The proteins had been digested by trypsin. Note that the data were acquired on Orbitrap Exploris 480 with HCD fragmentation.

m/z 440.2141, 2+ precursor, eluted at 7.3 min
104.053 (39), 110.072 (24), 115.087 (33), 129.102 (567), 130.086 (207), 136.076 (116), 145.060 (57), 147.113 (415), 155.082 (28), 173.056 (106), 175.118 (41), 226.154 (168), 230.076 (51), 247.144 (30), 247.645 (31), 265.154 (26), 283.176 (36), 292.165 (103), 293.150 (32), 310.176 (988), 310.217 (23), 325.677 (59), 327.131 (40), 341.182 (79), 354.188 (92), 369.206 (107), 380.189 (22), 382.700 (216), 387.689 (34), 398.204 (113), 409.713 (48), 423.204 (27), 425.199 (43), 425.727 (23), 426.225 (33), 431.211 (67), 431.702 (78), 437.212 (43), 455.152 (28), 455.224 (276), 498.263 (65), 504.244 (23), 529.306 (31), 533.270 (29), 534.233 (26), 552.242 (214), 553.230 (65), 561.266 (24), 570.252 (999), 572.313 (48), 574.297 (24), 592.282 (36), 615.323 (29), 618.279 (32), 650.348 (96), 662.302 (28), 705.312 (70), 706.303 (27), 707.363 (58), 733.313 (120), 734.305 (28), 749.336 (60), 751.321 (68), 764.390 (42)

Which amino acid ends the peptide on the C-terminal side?
Lysine, K.

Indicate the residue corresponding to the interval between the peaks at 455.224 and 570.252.
Measured gap 115.028 versus residue mass 115.027: a match to aspartate (D).

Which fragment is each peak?
* 129.102 = y1-H2O
* 130.086 = y1-NH3
* 136.076 = Imm-Y
* 145.060 = a2
* 147.113 = y1
* 155.082 = internal GP
* 173.056 = b2
* 226.154 = internal PK
* 230.076 = b3
* 283.176 = internal GPK
* 292.165 = y2-H2O
* 293.150 = y2-NH3
* 310.176 = y2
* 325.677 = y5(2+)
* 327.131 = b4
* 341.182 = internal PKD
* 354.188 = y6(2+)
* 382.700 = y7(2+)
* 398.204 = internal GPKD
* 425.199 = y3
* 431.211 = p-H2O(2+)
* 431.702 = p-NH3(2+)
* 437.212 = b5-H2O
* 455.224 = b5
* 504.244 = internal PKDY
* 552.242 = b6-H2O
* 553.230 = b6-NH3
* 570.252 = b6
* 650.348 = y5
* 707.363 = y6
* 733.313 = b7
* 764.390 = y7

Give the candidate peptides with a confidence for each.
DGGPKDYK
ID confidence: firm, 99%

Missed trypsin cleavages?
It contains 1, located after K5.